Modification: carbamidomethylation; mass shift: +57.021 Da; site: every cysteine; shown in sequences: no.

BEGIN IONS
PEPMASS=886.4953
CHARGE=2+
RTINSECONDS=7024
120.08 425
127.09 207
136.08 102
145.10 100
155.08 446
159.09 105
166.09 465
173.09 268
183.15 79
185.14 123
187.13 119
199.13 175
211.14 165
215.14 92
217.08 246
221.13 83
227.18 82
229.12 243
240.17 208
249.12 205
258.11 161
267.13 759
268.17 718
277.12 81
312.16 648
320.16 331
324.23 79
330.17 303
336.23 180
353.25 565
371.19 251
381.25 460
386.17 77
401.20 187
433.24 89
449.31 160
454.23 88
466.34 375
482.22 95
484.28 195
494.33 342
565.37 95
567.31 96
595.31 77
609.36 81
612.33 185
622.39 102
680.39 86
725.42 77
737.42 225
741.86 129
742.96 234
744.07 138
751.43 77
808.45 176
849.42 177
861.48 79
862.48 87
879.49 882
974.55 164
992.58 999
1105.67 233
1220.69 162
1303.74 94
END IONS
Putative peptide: GPLLLQDAALIDTLATF (near certain, 99%)
Modified residues: none | Monoisotopic mass: 1770.9768 Da | Mass error: -0.4 ppm | Share of listed intensity explained: 79% | Backbone bonds with an ion: 13 of 16 | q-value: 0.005 | Order not shown by the fragments: G1-P2, T13-A15
Ions assigned:
ion	m/z
imm. F	120.08
a2	127.09
int(AT-CO)	145.10
b2	155.08
y1	166.09
int(AT)	173.09
int(PL-CO)	183.15
int(PL)	211.14
int(TL)	215.14
int(DT)	217.08
int(LL)	227.18
int(ID)	229.12
a3	240.17
y2-H2O	249.12
int(DAA)	258.11
y2	267.13
b3	268.17
int(IDT-H2O)	312.16
y3-H2O	320.16
int(PLL)	324.23
int(IDT)	330.17
a4	353.25
int(DAAL)	371.19
b4	381.25
int(QDAA)	386.17
int(DTLA)	401.20
y4-H2O	433.24
a5	466.34
b5	494.33
int(PLLLQ)	565.37
b6	622.39
int(PLLLQD)	680.39
b7	737.42
b8	808.45
b9-H2O	861.48
b9-H2O 13C	862.48
b9	879.49
b10	992.58
b11	1105.67
b12	1220.69

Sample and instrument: Species: Cercospora armoraciae. Conditions of this sample: material: hyphal exudate droplets; medium: potato dextrose agar; time: 20 days growth. Protein digestion was performed with trypsin. Tandem mass spectra were obtained on Orbitrap Fusion Lumos.